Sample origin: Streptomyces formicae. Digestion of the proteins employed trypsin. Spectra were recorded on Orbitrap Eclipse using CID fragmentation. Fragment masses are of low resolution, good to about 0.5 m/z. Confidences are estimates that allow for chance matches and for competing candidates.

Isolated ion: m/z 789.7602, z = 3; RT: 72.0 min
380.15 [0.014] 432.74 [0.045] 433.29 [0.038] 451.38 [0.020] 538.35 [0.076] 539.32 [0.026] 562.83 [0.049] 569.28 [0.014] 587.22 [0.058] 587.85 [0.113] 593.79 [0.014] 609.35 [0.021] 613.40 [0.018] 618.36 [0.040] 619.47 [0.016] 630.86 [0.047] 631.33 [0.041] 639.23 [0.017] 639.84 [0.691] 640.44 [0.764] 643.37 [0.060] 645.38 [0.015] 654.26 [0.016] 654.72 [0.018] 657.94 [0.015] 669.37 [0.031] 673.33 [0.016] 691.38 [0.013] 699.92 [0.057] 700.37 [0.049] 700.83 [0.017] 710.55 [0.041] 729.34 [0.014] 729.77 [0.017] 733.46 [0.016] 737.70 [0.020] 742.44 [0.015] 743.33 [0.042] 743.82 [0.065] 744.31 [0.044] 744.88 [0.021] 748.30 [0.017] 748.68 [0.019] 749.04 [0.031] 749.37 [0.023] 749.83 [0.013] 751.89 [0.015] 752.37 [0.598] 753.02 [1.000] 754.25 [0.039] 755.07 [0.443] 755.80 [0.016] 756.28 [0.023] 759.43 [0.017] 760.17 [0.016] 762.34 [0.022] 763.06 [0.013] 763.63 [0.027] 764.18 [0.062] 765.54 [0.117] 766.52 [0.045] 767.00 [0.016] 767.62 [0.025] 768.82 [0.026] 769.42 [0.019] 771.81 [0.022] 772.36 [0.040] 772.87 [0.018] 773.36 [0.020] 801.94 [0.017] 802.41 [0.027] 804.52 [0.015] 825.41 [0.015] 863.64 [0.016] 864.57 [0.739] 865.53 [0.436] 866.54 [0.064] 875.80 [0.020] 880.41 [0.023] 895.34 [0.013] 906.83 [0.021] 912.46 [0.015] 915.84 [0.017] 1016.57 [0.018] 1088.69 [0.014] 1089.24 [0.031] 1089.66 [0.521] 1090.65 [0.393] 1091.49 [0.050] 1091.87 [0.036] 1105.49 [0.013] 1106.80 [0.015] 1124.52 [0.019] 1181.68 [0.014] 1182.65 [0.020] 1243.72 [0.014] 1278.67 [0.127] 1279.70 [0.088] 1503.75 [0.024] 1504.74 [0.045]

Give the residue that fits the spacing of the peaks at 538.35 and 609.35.
The observed gap, 71.00, agrees with the residue mass of alanine (A), 71.04.

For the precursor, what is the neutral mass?
Evaluating 3 × (m/z − 1.00728) gives 2366.259 Da.

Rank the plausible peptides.
[TMTpro]-EAIFVPQPGPDSDTAK[TMTpro]S [confident, 99%]

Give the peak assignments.
864.57 is b5; 639.84 is y10^2; 752.37 is y12^2; 1089.66 is b7; 865.53 is b5 13C; 1090.65 is b7 13C; 1278.67 is y10; 765.54 is b4; 1279.70 is y10 13C; 538.35 is y2; 562.83 is y8^2; 630.86 is y10-H2O^2; 766.52 is b4 13C; 710.55 is y4; 618.36 is b3; 539.32 is y2 13C; 1503.75 is y12; 609.35 is y3; 619.47 is b3 13C